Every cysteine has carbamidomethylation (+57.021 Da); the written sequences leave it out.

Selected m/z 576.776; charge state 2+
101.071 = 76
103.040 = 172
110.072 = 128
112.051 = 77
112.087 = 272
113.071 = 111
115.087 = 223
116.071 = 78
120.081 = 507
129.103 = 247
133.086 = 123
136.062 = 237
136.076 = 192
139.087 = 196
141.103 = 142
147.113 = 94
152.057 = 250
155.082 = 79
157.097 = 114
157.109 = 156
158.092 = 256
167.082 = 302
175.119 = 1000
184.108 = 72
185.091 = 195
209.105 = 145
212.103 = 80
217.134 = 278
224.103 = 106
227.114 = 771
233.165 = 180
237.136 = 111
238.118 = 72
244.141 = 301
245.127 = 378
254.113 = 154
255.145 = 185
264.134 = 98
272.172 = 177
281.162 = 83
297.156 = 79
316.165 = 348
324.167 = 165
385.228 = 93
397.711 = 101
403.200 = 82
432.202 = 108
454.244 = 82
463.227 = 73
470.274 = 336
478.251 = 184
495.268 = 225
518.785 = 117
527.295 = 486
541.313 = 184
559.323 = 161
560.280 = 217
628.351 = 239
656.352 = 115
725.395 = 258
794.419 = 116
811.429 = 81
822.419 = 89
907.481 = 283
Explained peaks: 175.119 is y(1) | 120.081 is imm. F | 470.274 is y(4) | 112.087 is imm. R-17 | 725.395 is y(7) | 158.092 is y(1)-17 | 628.351 is y(6) | 255.145 is y(2)-17 | 541.313 is y(5) | 233.165 is a(2) | 272.172 is y(2) | 157.109 is y(1)-18 | 794.419 is y(8)-98 | 397.711 is y(8)-98^2
Putative peptide: LFS(ph)PSAPTPR
Posterior probability: 0.99
Other contenders: none
PTMs: phosphorylation on S3; Molecular formula: C49H78N13O17P; Calculated monoisotopic mass: 1151.5376 Da; Explained intensity: 31%; Bonds covered: 6 of 9; Precursor neutral mass: 1151.537 Da; Order taken from the database: L1-S3, P7-T8

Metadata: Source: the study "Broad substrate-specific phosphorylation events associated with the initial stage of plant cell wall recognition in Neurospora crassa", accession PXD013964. Sample: Neurospora crassa. Conditions of this sample: strain: FGSC 2489; genotype: wild type; medium: Vogel's salts, pre-grown on 2% sucrose; treatment: D-glucose; dose: 2 mM; time: 2 minute; extract: IMAC phosphopeptide enrichment. The digest was prepared with trypsin. For these measurements the instrument was Q Exactive.